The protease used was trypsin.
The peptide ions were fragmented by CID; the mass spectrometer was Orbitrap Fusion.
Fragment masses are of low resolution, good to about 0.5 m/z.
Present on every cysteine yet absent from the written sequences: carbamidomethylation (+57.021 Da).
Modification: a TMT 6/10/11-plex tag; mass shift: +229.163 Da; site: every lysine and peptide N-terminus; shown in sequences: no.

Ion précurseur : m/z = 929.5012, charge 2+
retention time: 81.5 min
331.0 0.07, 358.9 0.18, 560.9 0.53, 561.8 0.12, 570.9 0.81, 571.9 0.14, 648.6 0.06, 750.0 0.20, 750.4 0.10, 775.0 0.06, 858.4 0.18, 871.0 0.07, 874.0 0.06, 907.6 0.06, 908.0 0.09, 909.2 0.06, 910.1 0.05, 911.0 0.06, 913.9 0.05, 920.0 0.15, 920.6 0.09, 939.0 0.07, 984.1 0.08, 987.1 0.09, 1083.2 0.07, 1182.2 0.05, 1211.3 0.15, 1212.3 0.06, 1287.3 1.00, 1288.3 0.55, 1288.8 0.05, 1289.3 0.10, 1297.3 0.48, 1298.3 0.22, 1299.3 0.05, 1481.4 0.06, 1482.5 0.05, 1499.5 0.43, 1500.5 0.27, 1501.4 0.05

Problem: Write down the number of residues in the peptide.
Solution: Length: 14 residues.

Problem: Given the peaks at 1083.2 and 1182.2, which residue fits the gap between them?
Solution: The spacing comes out at 99.0. That corresponds to valine (V), residue mass 99.1.

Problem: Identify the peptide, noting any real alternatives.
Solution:
#1 EPDSNVIVVDWLSR | good

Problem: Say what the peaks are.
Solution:
560.9	y(4)
775.0	y(6)
874.0	y(7)
987.1	y(8)
1287.3	y(11)
1499.5	y(13)
750.0	y(13)++
358.9	b(1)
570.9	b(3)
871.0	b(6)
984.1	b(7)
1083.2	b(8)
1182.2	b(9)
1297.3	b(10)
1481.4	y(13)-H2O
920.0	p-H2O++
561.8	y(4) isotope
571.9	b(3) isotope
1288.3	y(11) isotope
1298.3	b(10) isotope
1500.5	y(13) isotope

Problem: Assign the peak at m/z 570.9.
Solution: The peak at m/z 570.9 is b(3): the first 3 residues (EPD), charge 1+.

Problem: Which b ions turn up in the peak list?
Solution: b1, b3, b6, b7, b8, b9 and b10.